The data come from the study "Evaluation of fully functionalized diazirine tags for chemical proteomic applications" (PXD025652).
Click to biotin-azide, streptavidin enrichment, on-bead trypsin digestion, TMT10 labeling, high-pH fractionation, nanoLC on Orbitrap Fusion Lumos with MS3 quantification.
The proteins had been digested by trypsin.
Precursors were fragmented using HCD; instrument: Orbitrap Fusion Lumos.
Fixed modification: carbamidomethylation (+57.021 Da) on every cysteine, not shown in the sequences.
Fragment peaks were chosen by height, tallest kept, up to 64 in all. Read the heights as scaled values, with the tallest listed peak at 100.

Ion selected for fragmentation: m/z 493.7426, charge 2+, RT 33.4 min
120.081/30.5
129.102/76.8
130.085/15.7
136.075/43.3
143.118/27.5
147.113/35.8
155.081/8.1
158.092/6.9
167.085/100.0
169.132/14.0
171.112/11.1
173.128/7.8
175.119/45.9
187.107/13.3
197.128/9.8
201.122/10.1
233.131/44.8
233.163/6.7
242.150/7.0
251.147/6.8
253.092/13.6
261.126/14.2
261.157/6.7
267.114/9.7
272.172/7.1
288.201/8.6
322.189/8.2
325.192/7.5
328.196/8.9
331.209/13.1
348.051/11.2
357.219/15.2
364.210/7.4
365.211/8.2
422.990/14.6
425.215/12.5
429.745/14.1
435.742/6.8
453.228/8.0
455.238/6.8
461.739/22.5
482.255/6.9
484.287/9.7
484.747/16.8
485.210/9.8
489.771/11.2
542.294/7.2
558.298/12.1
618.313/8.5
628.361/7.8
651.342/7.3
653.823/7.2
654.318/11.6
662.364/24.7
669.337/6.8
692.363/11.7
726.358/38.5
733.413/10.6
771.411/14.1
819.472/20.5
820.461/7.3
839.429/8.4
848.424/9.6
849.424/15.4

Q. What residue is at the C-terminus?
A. It is arginine (R).

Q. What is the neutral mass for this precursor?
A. The value is 985.471 Da, the product of (m/z − 1.00728) and 2.

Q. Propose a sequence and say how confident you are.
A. M(ox)LGALYM(ox)R [0.99]

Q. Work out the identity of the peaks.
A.
175.119	y(1)+
233.131	a(2)+
136.075	immonium Y
726.358	y(6)+
662.364	y(6)-CH4SO+
261.126	b(2)+
485.210	y(3)+
197.128	b(2)-CH4SO+
242.150	internal-LGA
158.092	y(1)-NH3+
669.337	y(5)+

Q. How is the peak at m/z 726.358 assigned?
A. Peak at m/z 726.358, assigned y(6)+: the last 6 residues (GALYMR), charge 1+.

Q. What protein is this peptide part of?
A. Pre-mRNA-splicing factor 38A (PRPF38A, Q8NAV1), residues 101 to 108.

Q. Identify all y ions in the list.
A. y1, y3, y5 and y6.

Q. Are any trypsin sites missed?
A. No, none.